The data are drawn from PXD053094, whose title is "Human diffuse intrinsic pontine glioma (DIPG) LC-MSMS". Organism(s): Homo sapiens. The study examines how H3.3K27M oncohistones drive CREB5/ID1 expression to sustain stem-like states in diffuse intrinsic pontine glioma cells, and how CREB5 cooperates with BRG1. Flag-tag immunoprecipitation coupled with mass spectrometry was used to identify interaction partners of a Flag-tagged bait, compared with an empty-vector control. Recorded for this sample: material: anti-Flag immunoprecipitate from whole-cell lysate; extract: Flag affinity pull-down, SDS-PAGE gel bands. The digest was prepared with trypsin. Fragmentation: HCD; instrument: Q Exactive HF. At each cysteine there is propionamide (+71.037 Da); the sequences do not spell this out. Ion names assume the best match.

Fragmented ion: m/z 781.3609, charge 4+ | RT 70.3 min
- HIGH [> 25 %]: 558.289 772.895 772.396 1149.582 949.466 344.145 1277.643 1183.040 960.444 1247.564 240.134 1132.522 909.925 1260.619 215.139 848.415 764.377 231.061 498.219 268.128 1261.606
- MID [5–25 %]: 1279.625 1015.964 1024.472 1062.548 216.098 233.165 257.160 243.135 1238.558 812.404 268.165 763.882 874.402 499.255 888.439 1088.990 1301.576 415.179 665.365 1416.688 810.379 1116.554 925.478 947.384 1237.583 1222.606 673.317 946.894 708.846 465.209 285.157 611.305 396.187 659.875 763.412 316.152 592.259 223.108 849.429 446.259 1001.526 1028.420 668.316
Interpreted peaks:
558.289: y5
673.317: y6 +D
888.439: y8 +SK
1001.526: y9 +I
1116.554: y10 +D
1279.625: y11 +Y
1416.688: y12 +H
708.846: y12++
874.402: y15++ +EAM
909.925: y16++ +A
960.444: y17++ +T
1024.472: y18++ +Q
1088.990: y19++ +E
1132.522: y20++ +S
1183.040: y21++ +T
1247.564: y22++ +E
231.061: b2 +DD
344.145: b3 +I
415.179: b4 +A
1261.606: y11-H2O
1015.964: y18-NH3++
1238.558: y22-H2O++
498.219: b5-H2O
611.305: b6-H2O
316.152: a3
215.139: internal TI
243.135: internal IE
Matches:
- DDIATIETSEQTAEAMHYDISKDPNAEK: 0.99
Modifications: none; Elemental formula: C130H204N34O53S; Calculated monoisotopic mass: 3121.4034 Da; Intensity explained: 44%; Bond coverage: 18 of 27; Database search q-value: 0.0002; Measured neutral mass: 3121.414 Da